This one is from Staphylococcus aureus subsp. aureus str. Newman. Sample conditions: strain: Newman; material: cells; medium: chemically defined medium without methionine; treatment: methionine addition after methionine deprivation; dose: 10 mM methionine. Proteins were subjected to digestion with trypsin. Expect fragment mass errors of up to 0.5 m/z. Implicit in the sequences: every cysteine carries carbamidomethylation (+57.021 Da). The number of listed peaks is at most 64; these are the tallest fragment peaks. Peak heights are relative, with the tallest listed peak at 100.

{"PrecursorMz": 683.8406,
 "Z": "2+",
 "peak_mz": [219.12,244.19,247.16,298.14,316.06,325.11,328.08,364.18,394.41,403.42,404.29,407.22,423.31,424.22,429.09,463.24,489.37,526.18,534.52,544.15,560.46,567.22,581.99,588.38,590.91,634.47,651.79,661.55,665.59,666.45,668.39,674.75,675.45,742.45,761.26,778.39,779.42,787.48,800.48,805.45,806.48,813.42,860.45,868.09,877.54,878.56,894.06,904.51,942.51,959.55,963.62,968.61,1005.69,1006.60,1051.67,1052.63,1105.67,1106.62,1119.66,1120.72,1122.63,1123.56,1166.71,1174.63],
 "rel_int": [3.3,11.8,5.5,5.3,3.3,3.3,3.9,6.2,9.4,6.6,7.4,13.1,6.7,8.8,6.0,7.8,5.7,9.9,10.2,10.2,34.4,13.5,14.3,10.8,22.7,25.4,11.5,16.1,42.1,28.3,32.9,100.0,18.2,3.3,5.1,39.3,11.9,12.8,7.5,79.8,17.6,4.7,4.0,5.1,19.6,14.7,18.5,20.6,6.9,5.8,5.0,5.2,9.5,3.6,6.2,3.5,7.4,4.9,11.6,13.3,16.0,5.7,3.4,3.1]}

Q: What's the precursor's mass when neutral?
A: 1365.667 Da, which is the difference m/z − 1.00728 multiplied by 2.

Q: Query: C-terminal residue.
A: Arginine [R].

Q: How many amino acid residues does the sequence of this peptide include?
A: 11 residues.

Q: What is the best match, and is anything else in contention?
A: VSEFVHTYTQR
Conf.: 0.99

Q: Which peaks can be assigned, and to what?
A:
b3-H2O: 298.14
b3: 316.06
y6-H2O++: 394.41
y6++: 403.42
y3: 404.29
b4: 463.24
y8++: 526.18
y4: 567.22
y9-H2O++: 581.99
y9++: 590.91
y10++: 634.47
y5: 668.39
precursor-H2O++: 674.75
y6-H2O: 787.48
b7: 800.48
y6: 805.45
y6 M+1: 806.48
y7: 904.51
b8: 963.62
y8: 1051.67
y8 M+1: 1052.63
b10-H2O: 1174.63

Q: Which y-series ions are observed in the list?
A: y3, y4, y5, y6, y7, y8, y9 and y10.

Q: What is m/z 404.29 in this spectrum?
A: The identity of the m/z 404.29 peak is y3: the last 3 residues (TQR), charge 1+.

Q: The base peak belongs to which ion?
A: The ion observed at m/z 674.75 is precursor-H2O++. It represents the whole peptide after loss of water.

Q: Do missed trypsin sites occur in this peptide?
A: No missed cleavages.